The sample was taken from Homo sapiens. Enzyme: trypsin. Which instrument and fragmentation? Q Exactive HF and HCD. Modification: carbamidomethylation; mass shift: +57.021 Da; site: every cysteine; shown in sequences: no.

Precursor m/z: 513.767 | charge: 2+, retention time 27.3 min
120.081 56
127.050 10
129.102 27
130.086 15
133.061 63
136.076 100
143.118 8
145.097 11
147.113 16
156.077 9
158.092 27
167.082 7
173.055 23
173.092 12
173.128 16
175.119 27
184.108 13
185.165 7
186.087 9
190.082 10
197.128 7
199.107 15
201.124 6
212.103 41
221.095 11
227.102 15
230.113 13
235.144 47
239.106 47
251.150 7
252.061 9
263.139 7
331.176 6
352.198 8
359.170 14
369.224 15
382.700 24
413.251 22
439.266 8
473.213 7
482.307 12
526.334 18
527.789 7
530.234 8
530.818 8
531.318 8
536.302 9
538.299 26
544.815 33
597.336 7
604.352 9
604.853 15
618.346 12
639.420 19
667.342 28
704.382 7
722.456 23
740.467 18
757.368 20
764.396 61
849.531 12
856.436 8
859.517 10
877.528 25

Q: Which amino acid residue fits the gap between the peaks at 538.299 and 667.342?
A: Peak-to-peak difference 129.043; matches glutamate (E), residue mass 129.043.

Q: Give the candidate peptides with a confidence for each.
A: YVPETVYR
Posterior probability: 95%
Alternative assignments: n/a

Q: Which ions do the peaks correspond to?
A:
- 175.119: y1
- 538.299: y4
- 667.342: y5
- 764.396: y6
- 382.700: y6^2
- 263.139: b2
- 158.092: y1-NH3
- 235.144: a2
- 136.076: imm. Y

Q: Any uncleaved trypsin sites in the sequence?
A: Zero missed sites.

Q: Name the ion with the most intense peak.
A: At m/z 136.076: imm. Y, corresponding to the immonium ion of tyrosine.